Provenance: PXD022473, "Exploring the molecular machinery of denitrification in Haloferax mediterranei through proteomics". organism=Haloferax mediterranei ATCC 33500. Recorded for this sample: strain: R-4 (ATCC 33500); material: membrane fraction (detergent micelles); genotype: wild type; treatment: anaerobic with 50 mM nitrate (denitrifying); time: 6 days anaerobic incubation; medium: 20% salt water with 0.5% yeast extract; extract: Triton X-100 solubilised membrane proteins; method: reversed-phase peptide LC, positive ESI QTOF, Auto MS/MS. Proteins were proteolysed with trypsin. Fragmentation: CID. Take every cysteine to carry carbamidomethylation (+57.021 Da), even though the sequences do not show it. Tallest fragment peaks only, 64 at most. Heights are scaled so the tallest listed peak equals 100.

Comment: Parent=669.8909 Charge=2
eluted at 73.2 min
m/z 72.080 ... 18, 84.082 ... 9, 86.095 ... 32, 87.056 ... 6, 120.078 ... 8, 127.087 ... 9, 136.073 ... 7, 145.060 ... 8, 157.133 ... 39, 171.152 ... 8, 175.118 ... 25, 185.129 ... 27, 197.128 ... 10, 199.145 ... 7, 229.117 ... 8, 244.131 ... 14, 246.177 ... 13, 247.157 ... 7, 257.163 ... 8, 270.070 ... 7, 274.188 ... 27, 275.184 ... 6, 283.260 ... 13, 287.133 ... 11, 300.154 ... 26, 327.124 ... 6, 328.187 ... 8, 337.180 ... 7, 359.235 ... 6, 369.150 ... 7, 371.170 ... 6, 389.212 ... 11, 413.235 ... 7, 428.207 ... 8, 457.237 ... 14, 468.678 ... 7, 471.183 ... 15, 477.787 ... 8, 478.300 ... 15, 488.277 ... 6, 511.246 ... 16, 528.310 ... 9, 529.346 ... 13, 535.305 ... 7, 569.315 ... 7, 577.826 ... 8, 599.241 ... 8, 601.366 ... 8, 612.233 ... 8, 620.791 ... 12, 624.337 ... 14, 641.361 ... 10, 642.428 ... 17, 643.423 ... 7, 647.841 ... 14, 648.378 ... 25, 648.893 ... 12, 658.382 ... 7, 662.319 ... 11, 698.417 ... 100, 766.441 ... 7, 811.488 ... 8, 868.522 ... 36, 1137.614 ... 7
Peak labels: {"y(1) +R": 175.118, "y(2) +V": 274.188, "y(3) +D": 389.212, "y(4) +V": 488.277, "y(5) +L": 601.366, "y(6) +P": 698.417, "y(7) +L": 811.488, "y(8) +G": 868.522, "y(10)^2 +DK(carb)": 577.826, "b(2) +AI": 185.129, "b(3) +D": 300.154, "b(6) +K(carb)GL": 641.361, "y(2)-NH3": 257.163, "y(10)-NH3": 1137.614, "y(10)-NH3^2": 569.315, "b(5)-NH3": 511.246, "b(6)-NH3": 624.337, "a(2)": 157.133, "ID internal": 229.117, "DK(carb) internal": 287.133, "LVD internal": 328.187, "IDK(carb)G internal": 457.237, "V immonium": 72.080, "L/I immonium": 86.095}
Interpretation: AIDK(carb)GLPLVDVR (prob. 90%)
Mods: carbamylation on K4
Chemical formula: C59H103N17O18
Precursor error: +0.4 ppm
Backbone bonds with an ion: 10 of 11
Residues the ladder does not order: A1-I2